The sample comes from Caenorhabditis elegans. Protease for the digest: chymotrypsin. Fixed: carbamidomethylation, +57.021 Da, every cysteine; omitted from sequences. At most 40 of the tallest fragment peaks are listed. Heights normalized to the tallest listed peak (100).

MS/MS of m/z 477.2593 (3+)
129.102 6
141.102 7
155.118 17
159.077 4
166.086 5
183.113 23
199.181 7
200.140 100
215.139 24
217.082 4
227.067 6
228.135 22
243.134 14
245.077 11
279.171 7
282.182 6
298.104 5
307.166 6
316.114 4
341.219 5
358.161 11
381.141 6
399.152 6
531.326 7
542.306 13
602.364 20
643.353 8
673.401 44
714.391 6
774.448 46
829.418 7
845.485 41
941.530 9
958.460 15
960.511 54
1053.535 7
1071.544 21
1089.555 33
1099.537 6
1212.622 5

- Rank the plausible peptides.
  NLIEDATAARDKL (secure)

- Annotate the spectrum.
  531.326: y4; 602.364: y5; 673.401: y6; 774.448: y7; 845.485: y8; 960.511: y9; 1089.555: y10; 228.135: b2; 341.219: b3; 1071.544: y10-H2O; 200.140: a2; 215.139: internal IE-CO; 217.082: internal ED-CO; 227.067: internal ED-H2O; 243.134: internal IE; 245.077: internal ED; 298.104: internal EDA-H2O; 316.114: internal EDA; 358.161: internal IED

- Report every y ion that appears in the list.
  y4, y5, y6, y7, y8, y9 and y10.

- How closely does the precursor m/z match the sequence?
  Theoretical m/z = 477.2597, thus error = -0.8 ppm.

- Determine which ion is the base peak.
  It is a2 at m/z 200.140: the first 2 residues (NL), charge 1+, minus CO.